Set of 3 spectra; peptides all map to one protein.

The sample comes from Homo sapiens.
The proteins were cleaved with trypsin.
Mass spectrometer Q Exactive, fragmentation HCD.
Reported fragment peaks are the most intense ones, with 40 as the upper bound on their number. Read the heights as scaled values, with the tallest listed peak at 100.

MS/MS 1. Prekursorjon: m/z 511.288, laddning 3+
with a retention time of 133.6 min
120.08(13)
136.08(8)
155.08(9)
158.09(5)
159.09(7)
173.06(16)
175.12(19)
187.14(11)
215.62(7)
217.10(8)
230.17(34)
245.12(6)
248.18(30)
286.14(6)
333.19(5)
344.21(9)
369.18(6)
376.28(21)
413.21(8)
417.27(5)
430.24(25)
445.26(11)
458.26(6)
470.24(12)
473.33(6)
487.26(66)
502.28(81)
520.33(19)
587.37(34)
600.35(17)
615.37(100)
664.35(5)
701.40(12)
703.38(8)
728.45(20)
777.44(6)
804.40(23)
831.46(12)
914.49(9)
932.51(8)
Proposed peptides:
* [+229.1629]-NTGIICTIGPASR (high, 99%)
Interpreted peaks: 155.08 [internal GP], 158.09 [y1-NH3], 175.12 [y1], 215.62 [y4^2+], 217.10 [internal IC], 230.17 [whole tag], 245.12 [y2-NH3], 333.19 [y3], 344.21 [b1], 413.21 [y4-NH3], 417.27 [a2], 430.24 [y4], 445.26 [b2], 470.24 [y5-NH3], 487.26 [y5], 502.28 [b3], 587.37 [a4], 600.35 [y6], 615.37 [b4], 701.40 [y7], 728.45 [b5], 804.40 [y8], 831.46 [b6], 914.49 [b7-H2O], 932.51 [b7]

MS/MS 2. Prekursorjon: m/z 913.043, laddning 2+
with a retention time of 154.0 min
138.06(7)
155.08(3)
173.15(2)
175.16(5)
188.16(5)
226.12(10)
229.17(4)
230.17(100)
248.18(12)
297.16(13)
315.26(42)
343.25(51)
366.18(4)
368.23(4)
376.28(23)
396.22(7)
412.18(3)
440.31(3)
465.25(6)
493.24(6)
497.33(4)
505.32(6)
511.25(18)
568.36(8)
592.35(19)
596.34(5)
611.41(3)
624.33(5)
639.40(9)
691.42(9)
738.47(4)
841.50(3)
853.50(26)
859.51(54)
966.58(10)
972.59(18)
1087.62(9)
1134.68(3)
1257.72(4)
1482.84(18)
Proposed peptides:
* [+229.1629]-LPGAAVDLPAVSEK[+229.1629] (high, 99%)
Interpreted peaks: 155.08 [internal PG], 226.12 [internal PGA], 230.17 [whole tag], 297.16 [internal PGAA], 315.26 [a1], 343.25 [b1], 376.28 [y1], 396.22 [internal PGAAV], 440.31 [b2], 497.33 [b3], 505.32 [y2], 511.25 [internal PGAAVD], 568.36 [b4], 592.35 [y3], 611.41 [a5], 639.40 [b5], 691.42 [y4], 738.47 [b6], 841.50 [y6-H2O], 853.50 [b7], 859.51 [y6], 966.58 [b8], 972.59 [y7], 1087.62 [y8], 1134.68 [b10], 1257.72 [y10], 1482.84 [y13]

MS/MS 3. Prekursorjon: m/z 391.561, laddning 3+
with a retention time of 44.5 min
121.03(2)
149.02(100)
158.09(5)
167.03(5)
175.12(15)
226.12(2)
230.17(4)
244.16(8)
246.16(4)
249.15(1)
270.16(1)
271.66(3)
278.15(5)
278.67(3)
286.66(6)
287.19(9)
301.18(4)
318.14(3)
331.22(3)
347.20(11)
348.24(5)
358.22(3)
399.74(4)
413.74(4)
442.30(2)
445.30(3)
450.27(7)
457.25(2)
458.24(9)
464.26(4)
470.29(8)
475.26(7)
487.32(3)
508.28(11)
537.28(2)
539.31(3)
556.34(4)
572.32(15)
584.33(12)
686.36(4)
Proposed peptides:
* [+229.1629]-TRNPQTAR (high, 99%)
Interpreted peaks: 158.09 [y1-NH3], 175.12 [y1], 226.12 [internal PQ], 230.17 [whole tag], 244.16 [b2^2+], 246.16 [y2], 278.15 [y5-NH3^2+], 286.66 [y5^2+], 301.18 [b3^2+], 331.22 [b1], 347.20 [y3], 413.74 [b5^2+], 457.25 [y4-H2O], 458.24 [y4-NH3], 464.26 [b6^2+], 470.29 [b2-NH3], 475.26 [y4], 487.32 [b2], 572.32 [y5], 584.33 [b3-NH3], 686.36 [y6]

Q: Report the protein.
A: Pyruvate kinase PKM (PKM, P14618).

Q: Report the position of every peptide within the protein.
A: NTGIICTIGPASR (44-56), LPGAAVDLPAVSEK (211-224), TRNPQTAR (454-461).

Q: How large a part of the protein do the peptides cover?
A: The peptides cover 35 of the 531 residues, i.e. 7%.